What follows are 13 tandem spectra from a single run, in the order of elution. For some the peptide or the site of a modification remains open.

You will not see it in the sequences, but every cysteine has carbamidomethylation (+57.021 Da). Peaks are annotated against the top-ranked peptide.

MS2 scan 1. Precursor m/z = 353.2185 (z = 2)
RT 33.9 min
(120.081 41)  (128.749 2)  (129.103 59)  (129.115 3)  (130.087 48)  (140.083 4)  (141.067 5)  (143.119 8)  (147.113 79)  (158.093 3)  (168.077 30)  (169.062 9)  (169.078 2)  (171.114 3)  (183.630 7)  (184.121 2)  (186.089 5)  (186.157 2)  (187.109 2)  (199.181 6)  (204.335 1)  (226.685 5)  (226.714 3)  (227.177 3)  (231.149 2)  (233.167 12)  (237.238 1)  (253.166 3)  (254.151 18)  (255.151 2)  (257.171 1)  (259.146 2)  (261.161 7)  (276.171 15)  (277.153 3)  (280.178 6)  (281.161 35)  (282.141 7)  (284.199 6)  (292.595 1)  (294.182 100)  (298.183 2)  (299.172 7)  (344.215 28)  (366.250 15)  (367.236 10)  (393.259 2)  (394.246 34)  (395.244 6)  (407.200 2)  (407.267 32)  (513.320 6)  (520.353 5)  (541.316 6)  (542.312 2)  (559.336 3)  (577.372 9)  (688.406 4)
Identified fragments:
147.11: y1 +K
294.18: y2 +F
407.27: y3 +L
520.35: y4 +I
577.37: y5 +G
186.09: b3 +AGG
299.17: b4 +I
129.10: y1-H2O
130.09: y1-NH3
276.17: y2-H2O
277.15: y2-NH3
168.08: b3-H2O
281.16: b4-H2O
394.25: b5-H2O
541.32: b6-H2O
158.09: a3
344.22: prec-H2O++
143.12: internal GI-CO
171.11: internal GI
199.18: internal IL-CO
227.18: internal IL
233.17: internal LF-CO
261.16: internal LF
284.20: internal GIL
120.08: F immonium
What it could be:
1. AGGILFK [0.98]
Molecular formula: C34H56N8O8; Theoretical neutral mass: 704.4221 Da; Precursor mass error: +0.5 ppm; Share of listed intensity explained: 80%; Organism: Homo sapiens

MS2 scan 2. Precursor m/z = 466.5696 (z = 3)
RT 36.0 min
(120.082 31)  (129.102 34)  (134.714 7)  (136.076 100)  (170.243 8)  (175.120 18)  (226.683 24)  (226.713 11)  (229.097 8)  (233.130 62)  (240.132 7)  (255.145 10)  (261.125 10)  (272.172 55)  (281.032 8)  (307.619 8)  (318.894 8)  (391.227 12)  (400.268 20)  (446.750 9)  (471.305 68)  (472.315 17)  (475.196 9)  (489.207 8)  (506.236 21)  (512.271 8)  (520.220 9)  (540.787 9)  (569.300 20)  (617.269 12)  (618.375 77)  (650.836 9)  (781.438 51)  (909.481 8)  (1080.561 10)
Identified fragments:
175.12: y1 +R
272.17: y2 +P
400.27: y3 +K
471.31: y4 +A
618.38: y5 +F
781.44: y6 +Y
391.23: y6++
909.48: y7 +Q
512.27: y9++ +GG
1080.56: y10 +G
540.79: y10++
569.30: y11++ +G
650.84: y12++ +Y
261.13: b2 +PY
489.21: b6
617.27: b7 +Q
255.15: y2-NH3
233.13: a2
120.08: F immonium
136.08: Y immonium
What it could be:
1. PYGGGGQYFAKPR [0.99]
Molecular formula: C65H92N18O17; Theoretical neutral mass: 1396.6888 Da; Precursor mass error: -1.3 ppm; Share of listed intensity explained: 76%; Organism: Homo sapiens

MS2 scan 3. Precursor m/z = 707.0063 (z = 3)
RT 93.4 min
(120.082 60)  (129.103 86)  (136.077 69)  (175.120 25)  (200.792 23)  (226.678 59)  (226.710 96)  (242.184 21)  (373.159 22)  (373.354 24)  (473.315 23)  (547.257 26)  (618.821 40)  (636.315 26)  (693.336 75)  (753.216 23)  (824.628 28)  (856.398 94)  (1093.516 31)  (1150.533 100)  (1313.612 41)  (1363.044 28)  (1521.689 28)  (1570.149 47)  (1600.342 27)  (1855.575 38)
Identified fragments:
175.12: y1 +R
636.32: y5
693.34: y6 +G
856.40: y7 +Y
1093.52: y10 +GT[-18.0106]P
547.26: y10++
1150.53: y11 +G
1313.61: y12 +Y
242.18: b2 +KL
120.08: F immonium
136.08: Y immonium
What it could be:
1. KLSVACFYGGT[-18.0106]PYGGQFER [0.40]
2. something else [0.60]

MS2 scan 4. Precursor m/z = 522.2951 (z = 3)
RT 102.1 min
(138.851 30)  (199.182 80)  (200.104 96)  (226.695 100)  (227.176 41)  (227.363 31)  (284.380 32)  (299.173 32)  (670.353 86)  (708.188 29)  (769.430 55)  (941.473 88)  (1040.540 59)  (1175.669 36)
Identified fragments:
670.35: y6
769.43: y7 +V
941.47: y9 +GD
1040.54: y10 +V
227.18: b2 +IL
199.18: a2
200.10: internal AQ
299.17: internal AQV
What it could be:
1. ILAQVVGDVDT[-18.0106]SLPR [0.15]
2. ILAQVVGDVDTS[-18.0106]LPR [0.15]
3. ILAQVVGDVD[-18.0106]TSLPR [0.10]
4. something else [0.60]
The site of the modification is ambiguous.

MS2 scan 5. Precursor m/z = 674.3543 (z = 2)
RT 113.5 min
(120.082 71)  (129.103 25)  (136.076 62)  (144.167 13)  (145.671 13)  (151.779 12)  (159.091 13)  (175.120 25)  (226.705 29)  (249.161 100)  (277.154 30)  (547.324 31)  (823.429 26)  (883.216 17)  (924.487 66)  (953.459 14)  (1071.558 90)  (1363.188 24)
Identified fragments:
175.12: y1 +R
547.32: y5
924.49: y8 +TM[+31.9898]L
1071.56: y9 +F
277.15: b2 +YI
249.16: a2
120.08: F immonium
136.08: Y immonium
What it could be:
1. YIFTM[+31.9898]LSTLAR [0.90]
Molecular formula: C61H98N14O18S; Theoretical neutral mass: 1346.6904 Da; Precursor mass error: +2.7 ppm; Share of listed intensity explained: 72%; Organism: Homo sapiens

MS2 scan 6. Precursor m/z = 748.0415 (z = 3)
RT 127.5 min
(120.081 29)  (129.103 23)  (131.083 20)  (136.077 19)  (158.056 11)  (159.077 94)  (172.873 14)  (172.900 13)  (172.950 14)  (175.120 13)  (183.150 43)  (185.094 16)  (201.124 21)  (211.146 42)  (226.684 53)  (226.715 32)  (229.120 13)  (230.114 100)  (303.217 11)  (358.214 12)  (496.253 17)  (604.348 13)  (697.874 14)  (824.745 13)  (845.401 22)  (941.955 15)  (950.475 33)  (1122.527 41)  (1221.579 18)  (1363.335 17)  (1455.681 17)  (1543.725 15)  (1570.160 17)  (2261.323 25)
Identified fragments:
175.12: y1 +R
303.22: y2 +K
604.35: y5 +EAT
1122.53: y9
1221.58: y10 +V
1455.68: y12 +SF
845.40: y14++ +FS
950.48: y16++ +PI
159.08: b2 +SA
230.11: b3 +A
941.96: y16-NH3++
131.08: a2
183.15: internal LP-CO
211.15: internal LP
358.21: internal PIF
120.08: F immonium
What it could be:
1. SAALPIFSSFVSNW[+15.9949]DEATKR [0.70]
2. something else [0.30]

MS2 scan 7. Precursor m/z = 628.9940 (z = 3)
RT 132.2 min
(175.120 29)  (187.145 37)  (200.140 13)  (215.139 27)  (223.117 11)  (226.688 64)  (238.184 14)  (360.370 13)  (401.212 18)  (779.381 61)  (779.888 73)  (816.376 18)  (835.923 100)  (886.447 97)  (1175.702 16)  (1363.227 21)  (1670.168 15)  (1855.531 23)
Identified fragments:
175.12: y1 +R
401.21: y3 +PE
779.38: y13++
835.92: y14++ +I
886.45: y15++ +T
215.14: b2 +IT
187.15: a2
779.89: y13++ isotope
What it could be:
1. ITISSLQDLTLYNPER with a sodium ion in place of a proton (+21.982 Da); the site is not settled [0.40]
2. something else [0.60]

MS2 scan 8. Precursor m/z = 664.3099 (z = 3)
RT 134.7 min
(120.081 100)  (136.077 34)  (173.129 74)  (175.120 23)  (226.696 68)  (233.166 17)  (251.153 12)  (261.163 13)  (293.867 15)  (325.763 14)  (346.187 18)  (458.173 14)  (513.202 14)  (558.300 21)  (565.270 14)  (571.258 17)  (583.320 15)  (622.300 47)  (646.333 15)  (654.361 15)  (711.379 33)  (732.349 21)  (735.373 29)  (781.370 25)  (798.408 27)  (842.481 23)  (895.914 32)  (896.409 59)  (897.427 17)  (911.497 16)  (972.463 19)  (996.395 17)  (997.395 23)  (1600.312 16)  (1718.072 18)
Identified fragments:
175.12: y1 +R
346.19: y3 +GN
622.30: y5 +FE
781.37: y14++
895.91: y17++ +GGD
996.40: b11
173.13: a2
120.08: F immonium
896.41: y17++ isotope
What it could be:
1. SLGGDVASDGDFLIFEGNR with a sodium ion in place of a proton (+21.982 Da); the site is not settled [0.40]
2. something else [0.60]

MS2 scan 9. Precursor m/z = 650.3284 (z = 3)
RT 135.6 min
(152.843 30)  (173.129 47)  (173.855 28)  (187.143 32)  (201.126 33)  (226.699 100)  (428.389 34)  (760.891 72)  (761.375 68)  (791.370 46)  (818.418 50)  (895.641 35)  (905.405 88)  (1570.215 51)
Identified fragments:
818.42: y7
760.89: y13++
201.13: b2 +VT
791.37: b7
905.41: b8 +N
173.13: a2
What it could be:
1. VTIDPENNLISIWNNGK, carrying a sodium ion in place of a proton (+21.982 Da) at an undetermined site [0.40]
2. something else [0.60]

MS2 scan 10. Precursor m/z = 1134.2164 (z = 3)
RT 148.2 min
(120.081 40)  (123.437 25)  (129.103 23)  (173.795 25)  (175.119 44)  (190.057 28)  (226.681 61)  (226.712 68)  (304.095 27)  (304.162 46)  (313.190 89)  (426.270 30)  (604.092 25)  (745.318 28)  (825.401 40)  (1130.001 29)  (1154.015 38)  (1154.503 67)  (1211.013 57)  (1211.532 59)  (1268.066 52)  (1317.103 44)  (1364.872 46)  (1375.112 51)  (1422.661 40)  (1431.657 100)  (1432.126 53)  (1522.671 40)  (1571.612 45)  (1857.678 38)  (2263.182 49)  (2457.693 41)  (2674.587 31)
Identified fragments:
175.12: y1 +R
304.16: y2 +E
1154.50: y20++
1211.53: y21++ +N
1268.07: y22++ +L
1375.11: y24++ +DV
1431.66: y25++ +L
313.19: b3 +ALQ
426.27: b4 +L
1422.66: y25-H2O++
What it could be:
1. ALQLILDVLNPETSEDEN[+0.9840]DRVVVTDDSDER [0.35]
2. ALQLILDVLN[+0.9840]PETSEDENDRVVVTDDSDER [0.35]
3. something else [0.30]
The site of the modification is ambiguous.

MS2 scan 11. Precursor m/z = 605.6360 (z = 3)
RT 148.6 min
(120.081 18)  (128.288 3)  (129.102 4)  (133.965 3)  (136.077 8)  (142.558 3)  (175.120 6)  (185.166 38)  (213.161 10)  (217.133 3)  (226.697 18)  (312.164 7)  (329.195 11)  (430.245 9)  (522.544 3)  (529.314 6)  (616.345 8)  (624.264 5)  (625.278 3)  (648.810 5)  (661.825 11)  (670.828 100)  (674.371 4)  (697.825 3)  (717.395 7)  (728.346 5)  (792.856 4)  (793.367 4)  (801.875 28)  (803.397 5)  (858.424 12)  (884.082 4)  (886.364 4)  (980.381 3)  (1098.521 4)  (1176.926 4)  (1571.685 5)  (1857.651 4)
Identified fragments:
175.12: y1 +R
329.20: y3 +PG
430.25: y4 +T
529.31: y5 +V
616.35: y6 +S
717.40: y7 +T
670.83: y12++
728.35: y13++ +D
801.88: y14++ +F
858.42: y15++ +L
213.16: b2 +VL
1098.52: b9
661.83: y12-H2O++
793.37: y14-NH3++
185.17: a2
120.08: F immonium
What it could be:
1. VLFDPFELDTSVTPGR plus a sodium ion in place of a proton (+21.982 Da), site not determined [0.90]
Organism: Homo sapiens

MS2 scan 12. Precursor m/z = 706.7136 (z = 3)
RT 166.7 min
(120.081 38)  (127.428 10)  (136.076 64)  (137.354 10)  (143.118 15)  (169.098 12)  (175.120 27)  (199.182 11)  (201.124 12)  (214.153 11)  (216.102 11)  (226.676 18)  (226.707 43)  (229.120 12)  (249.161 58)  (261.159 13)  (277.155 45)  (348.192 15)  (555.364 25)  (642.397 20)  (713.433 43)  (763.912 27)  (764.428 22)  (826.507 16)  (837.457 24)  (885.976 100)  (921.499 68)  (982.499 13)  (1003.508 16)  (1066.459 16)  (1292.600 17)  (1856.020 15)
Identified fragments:
175.12: y1 +R
555.36: y5
642.40: y6 +S
713.43: y7 +A
826.51: y8 +I
763.91: y14++
837.46: y15++ +F
885.98: y16++ +P
921.50: y17++ +A
277.16: b2 +LY
348.19: b3 +A
1066.46: b9
1292.60: b11 +IL
249.16: a2
169.10: internal AP
120.08: F immonium
136.08: Y immonium
What it could be:
1. LYAPFYSSDILIASPLGLR with a sodium ion in place of a proton (+21.982 Da); the site is not settled [0.90]
Organism: Homo sapiens

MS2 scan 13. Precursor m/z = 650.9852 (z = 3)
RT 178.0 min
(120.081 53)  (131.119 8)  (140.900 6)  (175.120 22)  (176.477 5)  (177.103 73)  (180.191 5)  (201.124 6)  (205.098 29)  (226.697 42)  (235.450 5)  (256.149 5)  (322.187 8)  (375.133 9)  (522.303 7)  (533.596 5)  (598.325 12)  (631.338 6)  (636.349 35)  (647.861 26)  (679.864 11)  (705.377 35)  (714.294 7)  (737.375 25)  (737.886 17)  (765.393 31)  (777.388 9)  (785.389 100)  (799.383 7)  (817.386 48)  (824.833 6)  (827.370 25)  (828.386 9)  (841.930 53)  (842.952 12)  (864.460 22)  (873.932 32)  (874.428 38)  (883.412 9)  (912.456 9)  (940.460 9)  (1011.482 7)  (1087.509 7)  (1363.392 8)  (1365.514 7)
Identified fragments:
175.12: y1 +R
322.19: y2 +F
522.30: y4 +SI
636.35: y5 +N
765.39: y6 +E
864.46: y7 +V
1011.48: y8 +M[+15.9949]
737.38: y12++
817.39: y13++ +C
873.93: y14++ +L
205.10: b2 +GF
714.29: b6
827.37: b7 +I
940.46: b8 +I
1087.51: b9 +M[+15.9949]
705.38: y12-CH4SO++
785.39: y13-CH4SO++
841.93: y14-CH4SO++
177.10: a2
799.38: a7
201.12: internal SI
120.08: F immonium
874.43: y14++ isotope
What it could be:
1. GFLCDVIIM[+15.9949]VENSIFR with a sodium ion in place of a proton (+21.982 Da); the site is not settled [0.90]
Organism: Homo sapiens

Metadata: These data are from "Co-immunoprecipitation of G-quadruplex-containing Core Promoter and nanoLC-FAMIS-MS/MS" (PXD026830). The sample material stems from Homo sapiens. The study asks how G-quadruplex structures in core promoter DNA influence transcription by identifying nuclear proteins that bind a biotin-labeled G4-forming core promoter DNA. Pull-downs with HEK293T nuclear extract were done with or without the G4-stabilizing ligand TMPyP4 (20 µM). Recorded for this sample: strain: HEK293T; material: nuclear extract; extract: pull-down with biotinylated G4-containing core promoter DNA; treatment: TMPyP4; dose: 20 µM. The proteins were cleaved with trypsin. Acquired on Orbitrap Exploris 480 with HCD.